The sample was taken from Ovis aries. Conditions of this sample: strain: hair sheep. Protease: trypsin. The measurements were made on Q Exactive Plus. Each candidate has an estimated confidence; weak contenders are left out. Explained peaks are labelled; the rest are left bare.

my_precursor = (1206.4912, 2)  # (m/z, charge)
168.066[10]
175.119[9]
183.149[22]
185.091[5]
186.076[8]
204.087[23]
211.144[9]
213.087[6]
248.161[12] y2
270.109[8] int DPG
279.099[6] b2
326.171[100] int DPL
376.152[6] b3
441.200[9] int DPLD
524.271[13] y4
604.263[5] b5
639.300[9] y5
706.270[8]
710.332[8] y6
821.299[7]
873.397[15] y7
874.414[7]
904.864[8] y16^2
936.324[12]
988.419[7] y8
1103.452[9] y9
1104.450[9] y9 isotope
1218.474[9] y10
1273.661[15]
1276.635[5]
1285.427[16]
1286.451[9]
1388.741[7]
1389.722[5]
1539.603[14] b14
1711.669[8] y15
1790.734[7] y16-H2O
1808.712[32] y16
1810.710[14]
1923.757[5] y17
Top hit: YDPLDPGDSSFDDDYADFETK
Confidence in the match: very high
Elemental formula: C106H142N22O43
Theoretical neutral mass: 2410.9601 Da
Precursor mass error: +3.2 ppm
Cleavages seen: 13 of 20
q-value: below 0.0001